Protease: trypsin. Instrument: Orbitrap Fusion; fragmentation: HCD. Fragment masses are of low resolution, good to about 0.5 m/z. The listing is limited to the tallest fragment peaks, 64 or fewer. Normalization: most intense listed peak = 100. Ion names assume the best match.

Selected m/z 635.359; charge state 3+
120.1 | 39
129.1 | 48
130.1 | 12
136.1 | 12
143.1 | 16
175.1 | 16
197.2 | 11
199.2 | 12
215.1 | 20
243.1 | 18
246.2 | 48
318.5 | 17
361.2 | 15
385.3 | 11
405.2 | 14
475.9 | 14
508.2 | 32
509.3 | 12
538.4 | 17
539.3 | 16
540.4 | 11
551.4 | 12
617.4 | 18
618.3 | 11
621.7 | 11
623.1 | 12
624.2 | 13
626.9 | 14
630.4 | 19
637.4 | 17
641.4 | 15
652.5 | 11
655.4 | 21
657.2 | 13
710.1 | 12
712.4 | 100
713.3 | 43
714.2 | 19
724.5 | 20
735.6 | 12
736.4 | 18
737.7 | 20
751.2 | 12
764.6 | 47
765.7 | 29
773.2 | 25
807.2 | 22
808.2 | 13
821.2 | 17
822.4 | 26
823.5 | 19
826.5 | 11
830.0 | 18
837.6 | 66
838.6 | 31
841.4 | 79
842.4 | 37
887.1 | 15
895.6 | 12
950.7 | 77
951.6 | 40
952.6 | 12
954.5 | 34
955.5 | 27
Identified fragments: 175.1 -> y1 +R; 246.2 -> y2 +A; 361.2 -> y3 +D; 508.2 -> y4 +F; 655.4 -> y5 +F; 712.4 -> y6 +G; 841.4 -> y7 +E; 954.5 -> y8 +L; 129.1 -> b2 +AG; 724.5 -> b8; 837.6 -> b9 +L; 950.7 -> b10 +L; 475.9 -> b10^2; 830.0 -> b16^2; 120.1 -> F immonium; 509.3 -> y4 isotope; 713.3 -> y6 isotope; 838.6 -> b9 isotope; 842.4 -> y7 isotope; 951.6 -> b10 isotope; 955.5 -> y8 isotope
Peptide matches:
#1 AGGITKPVLLLEGFFDAR	99%
Modified residues: none
Molecular formula: C89H142N22O24
Calculated monoisotopic mass: 1903.0567 Da
Explained intensity: 54%
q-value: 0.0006